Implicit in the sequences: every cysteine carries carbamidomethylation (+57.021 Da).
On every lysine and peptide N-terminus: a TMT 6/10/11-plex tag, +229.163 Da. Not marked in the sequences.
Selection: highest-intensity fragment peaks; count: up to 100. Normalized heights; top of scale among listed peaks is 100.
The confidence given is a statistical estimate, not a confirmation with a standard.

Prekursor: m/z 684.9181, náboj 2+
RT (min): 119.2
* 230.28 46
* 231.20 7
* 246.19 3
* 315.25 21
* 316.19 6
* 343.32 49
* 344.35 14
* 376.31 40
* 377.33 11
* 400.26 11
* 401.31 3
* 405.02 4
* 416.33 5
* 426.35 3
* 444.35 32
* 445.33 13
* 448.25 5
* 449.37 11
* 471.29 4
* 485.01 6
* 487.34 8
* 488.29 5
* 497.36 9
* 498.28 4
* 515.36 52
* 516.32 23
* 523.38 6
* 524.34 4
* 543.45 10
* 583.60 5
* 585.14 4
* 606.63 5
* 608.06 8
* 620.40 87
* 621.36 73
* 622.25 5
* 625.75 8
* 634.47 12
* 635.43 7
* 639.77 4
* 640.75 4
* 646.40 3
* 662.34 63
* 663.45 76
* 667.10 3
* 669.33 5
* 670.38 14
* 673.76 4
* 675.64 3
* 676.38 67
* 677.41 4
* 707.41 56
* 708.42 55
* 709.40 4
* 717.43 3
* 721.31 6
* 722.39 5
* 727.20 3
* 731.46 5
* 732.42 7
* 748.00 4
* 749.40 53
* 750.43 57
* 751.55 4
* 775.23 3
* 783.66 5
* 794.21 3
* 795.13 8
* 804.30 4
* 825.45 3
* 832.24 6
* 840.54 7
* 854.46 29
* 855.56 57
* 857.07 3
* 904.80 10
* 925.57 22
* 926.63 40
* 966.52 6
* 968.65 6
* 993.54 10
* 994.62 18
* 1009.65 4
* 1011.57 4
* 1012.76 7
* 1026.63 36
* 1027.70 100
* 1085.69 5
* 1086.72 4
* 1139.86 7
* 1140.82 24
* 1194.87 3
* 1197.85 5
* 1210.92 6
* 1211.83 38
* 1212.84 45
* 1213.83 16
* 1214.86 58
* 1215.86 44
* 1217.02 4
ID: LTAFSPFK
How sure: confident
Chemical formula: C61[13C]8H107N11[15N]2O15
Theoretical neutral mass: 1367.8219 Da
Explained intensity: 39%
Order not fixed by the main ion series: none
Assignments: 315.25 a1, 343.32 b1, 376.31 y1, 377.33 y1 13C, 416.33 a2, 426.35 b2-H2O, 444.35 b2, 445.33 b2 13C, 487.34 a3, 497.36 b3-H2O, 515.36 b3, 516.32 b3 13C, 523.38 y2, 620.40 y3, 662.34 b4, 676.38 parent-H2O++, 707.41 y4, 731.46 b5-H2O, 749.40 b5, 854.46 y5, 925.57 y6, 993.54 b7, 1009.65 y7-NH3, 1026.63 y7

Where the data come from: The sample was obtained from Paratrimastix pyriformis. Experimental condition: material: cells; tmt channels: differential centrifugation subcellular fractions (LOPIT). enzyme=trypsin. Instrument: Orbitrap Fusion, CID. The fragment scans are low resolution (about ±0.5 m/z).